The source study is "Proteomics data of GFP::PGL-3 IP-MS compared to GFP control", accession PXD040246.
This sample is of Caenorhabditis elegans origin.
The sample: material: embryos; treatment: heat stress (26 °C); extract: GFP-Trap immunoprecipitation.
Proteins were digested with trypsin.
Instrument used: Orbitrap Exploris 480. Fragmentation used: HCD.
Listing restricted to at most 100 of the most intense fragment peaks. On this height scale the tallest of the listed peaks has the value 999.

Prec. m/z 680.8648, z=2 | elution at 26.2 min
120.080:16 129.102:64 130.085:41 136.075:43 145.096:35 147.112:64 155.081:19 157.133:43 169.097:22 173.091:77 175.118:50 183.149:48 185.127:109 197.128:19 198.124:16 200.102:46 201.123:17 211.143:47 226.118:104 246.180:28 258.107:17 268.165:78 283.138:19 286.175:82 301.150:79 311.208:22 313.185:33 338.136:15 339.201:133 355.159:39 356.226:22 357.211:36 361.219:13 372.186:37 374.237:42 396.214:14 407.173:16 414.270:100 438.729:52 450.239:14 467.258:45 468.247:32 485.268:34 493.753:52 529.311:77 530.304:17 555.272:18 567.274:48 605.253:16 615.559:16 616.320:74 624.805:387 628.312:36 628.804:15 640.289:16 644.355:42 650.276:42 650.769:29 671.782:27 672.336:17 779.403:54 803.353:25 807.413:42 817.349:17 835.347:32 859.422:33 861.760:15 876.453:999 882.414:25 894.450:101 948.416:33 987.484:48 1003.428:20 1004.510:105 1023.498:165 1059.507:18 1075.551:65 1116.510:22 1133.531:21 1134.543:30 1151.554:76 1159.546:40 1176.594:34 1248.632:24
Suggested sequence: LATAQPYSPASVR
Conf.: 99%
Modified residues: none | Calculated mass: 1359.7147 Da | Intensity explained: 55% | Backbone bonds with an ion: 8 of 12 | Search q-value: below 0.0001 | From protein: cGMP-dependent protein kinase interacting domain-containing protein (mel-11, G5ECD7) | Measured neutral mass: 1359.715 Da | Residues the ladder does not order: L1-A2, Y7-S8, P9-A10, S11-V12
Ion assignments:
y1 +R: 175.118
y3 +SV: 361.219
y5 +PA: 529.311
y7 +YS: 779.403
y8 +P: 876.453
y8^2+: 438.729
y9 +Q: 1004.510
y10 +A: 1075.551
y11 +T: 1176.594
b2 +LA: 185.127
b3 +T: 286.175
b4 +A: 357.211
b5 +Q: 485.268
y8-NH3: 859.422
y9-NH3: 987.484
y9-H2O^2+: 493.753
b3-H2O: 268.165
b4-H2O: 339.201
b5-H2O: 467.258
b5-NH3: 468.247
a2: 157.133
int. AT-CO: 145.096
int. AT-H2O: 155.081
int. PA: 169.097
int. AT: 173.091
int. QP-CO: 198.124
int. AQ: 200.102
int. QP: 226.118
int. TAQ-H2O: 283.138
int. TAQ: 301.150
int. ATAQ: 372.186
imm. Y: 136.075